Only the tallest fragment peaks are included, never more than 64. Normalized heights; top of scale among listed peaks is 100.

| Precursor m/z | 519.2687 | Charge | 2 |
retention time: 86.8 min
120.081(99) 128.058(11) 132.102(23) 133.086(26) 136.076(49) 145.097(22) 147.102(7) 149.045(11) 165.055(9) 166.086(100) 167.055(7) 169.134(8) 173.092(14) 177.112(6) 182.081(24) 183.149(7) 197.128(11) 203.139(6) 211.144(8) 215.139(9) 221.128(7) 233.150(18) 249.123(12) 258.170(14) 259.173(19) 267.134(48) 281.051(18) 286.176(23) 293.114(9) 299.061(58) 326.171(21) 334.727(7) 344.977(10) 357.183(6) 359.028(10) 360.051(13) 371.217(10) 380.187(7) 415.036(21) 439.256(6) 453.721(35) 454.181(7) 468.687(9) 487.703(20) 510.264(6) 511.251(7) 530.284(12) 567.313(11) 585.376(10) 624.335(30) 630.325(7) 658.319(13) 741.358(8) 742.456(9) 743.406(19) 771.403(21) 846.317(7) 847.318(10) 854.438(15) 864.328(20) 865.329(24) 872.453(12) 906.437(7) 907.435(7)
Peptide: LPVEQGFTF
Est. probability: 0.99
Mods: none; Formula: C50H72N10O14; Calculated monoisotopic mass: 1036.5229 Da; Mass error: -0.1 ppm; Cleavages seen: 6 of 8; Observed mass: 1036.523 Da; Order not shown by the fragments: L1-P2, V3-E4
Assignments: 166.09 (y1); 120.08 (imm. F); 267.13 (y2); 624.34 (b6); 326.17 (internal PVE); 771.40 (b7); 743.41 (a7); 854.44 (b8-H2O); 658.32 (internal PVEQGF); 249.12 (y2-H2O); 872.45 (b8); 567.31 (b5); 211.14 (b2); 907.44 (y8-H2O M+1); 511.25 (internal PVEQG); 183.15 (a2); 906.44 (y8-H2O); 439.26 (b4); 510.26 (parent-H2O²⁺)

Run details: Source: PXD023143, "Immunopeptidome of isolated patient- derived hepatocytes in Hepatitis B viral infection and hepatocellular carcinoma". The sample analysed here came from Homo sapiens. The sample: extract: HLA-I bound peptides (immunoprecipitation). No digest: the peptides were measured without adding a protease. Mass spectrometer: Orbitrap Fusion Lumos. Fragmentation method: HCD.